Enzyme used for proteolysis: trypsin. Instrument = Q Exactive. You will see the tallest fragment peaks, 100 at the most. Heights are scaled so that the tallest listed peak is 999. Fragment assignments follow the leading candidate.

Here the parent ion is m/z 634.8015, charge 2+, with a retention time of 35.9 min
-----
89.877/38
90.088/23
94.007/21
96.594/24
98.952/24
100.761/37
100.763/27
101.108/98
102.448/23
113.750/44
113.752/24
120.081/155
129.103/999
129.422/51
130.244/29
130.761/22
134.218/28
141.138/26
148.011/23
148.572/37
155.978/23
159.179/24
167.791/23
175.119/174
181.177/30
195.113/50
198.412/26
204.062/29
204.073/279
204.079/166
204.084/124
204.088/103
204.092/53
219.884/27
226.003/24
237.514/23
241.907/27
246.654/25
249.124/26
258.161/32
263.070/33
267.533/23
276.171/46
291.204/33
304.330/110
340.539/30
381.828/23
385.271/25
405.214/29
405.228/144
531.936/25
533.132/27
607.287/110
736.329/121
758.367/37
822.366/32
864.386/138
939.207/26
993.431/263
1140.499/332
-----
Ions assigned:
- 175.119: y1 +R
- 405.228: y3 +MV
- 607.287: y5 +SD
- 736.329: y6 +E
- 993.431: y8 +EQ
- 1140.499: y9 +F
- 276.171: b2 +KF
- 405.214: b3 +E
- 258.161: b2-H2O
- 101.108: a1
- 120.081: imm(F)
Assignment: KFEQESDMVR (confident)
PTMs: none
Molecular formula: C53H85N15O19S
Calculated mass: 1267.5867 Da
Intensity explained: 32%
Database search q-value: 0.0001
Observed mass: 1267.588 Da